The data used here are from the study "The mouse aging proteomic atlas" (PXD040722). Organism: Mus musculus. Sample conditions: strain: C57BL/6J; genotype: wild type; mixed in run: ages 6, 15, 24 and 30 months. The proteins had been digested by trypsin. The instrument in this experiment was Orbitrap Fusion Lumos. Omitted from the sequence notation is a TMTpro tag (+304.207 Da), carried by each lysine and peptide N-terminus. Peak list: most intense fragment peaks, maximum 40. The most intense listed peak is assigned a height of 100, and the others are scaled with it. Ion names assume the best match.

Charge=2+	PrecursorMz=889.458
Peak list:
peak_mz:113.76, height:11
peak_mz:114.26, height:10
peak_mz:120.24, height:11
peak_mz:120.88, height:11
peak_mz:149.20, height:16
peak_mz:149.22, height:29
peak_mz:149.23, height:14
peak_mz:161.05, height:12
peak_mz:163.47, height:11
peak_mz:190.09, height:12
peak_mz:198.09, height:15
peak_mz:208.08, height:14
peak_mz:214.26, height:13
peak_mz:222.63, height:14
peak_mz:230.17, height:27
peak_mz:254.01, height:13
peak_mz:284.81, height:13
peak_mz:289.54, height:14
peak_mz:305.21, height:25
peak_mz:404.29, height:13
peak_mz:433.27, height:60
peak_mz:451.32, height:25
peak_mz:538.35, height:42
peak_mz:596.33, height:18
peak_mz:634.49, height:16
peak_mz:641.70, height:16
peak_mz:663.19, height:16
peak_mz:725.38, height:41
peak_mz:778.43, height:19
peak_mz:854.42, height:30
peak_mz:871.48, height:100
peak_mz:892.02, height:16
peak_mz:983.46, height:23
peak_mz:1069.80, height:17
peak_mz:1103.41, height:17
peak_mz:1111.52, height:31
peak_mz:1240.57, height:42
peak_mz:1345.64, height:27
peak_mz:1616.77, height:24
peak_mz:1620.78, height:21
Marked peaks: 451.32 (y1 +K) | 538.35 (y2 +S) | 1345.64 (y8) | 433.27 (b1 +Q) | 596.33 (b2 +Y) | 725.38 (b3 +E) | 854.42 (b4 +E) | 983.46 (b5 +E) | 1111.52 (b6 +Q) | 1240.57 (b7 +E) | 778.43 (y4-NH3) | 305.21 (cleaved tag)
Call: QYEEEQESK
Probability correct: 99%
Not ruled out: none
Chemical formula: C64[13C]14H122N14[15N]4O28
Monoisotopic mass: 1776.9027 Da
Share of listed intensity explained: 42%
Bond coverage: 8 of 8
Observed mass: 1776.901 Da
Peptide ends: one end was not made by the enzyme